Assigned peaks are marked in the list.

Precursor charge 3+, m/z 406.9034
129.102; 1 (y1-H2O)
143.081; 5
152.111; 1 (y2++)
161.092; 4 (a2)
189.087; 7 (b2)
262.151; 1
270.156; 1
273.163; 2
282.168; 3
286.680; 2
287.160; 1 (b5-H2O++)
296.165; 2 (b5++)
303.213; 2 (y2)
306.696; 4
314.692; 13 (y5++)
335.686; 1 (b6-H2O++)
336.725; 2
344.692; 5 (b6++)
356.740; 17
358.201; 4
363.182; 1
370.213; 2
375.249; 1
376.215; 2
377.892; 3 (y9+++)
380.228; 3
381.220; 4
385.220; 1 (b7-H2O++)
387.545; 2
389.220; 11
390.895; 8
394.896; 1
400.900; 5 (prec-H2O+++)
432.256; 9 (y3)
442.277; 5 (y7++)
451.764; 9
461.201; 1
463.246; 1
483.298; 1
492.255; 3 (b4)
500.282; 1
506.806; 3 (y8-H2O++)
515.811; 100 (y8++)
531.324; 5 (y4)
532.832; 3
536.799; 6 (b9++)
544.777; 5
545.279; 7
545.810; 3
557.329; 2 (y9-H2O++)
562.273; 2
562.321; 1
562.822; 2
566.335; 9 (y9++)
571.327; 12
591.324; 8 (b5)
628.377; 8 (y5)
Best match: STFRVPVERK [very strong]
Molecular formula: C54H91N17O15
Mass error: +0.3 ppm
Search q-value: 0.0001
Organism: Homo sapiens
Residues the ladder does not order: none

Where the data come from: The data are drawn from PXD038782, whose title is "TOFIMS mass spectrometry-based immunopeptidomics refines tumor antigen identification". This one is from Homo sapiens. The study implements ion mobility timsTOF mass spectrometry for immunopeptidomics of HLA-presented peptides and compares it with orbitrap-based immunopeptidomics on benign and malignant primary samples of solid tissue and hematological origin. Benign tissue immunopeptidomes were used to build reference databases and to identify tumor antigens. The sample: extract: HLA ligand immunoaffinity purification; method: Orbitrap Fusion Lumos DDA. These are peptides measured without any protease digest. MS/MS fragmentation: CID.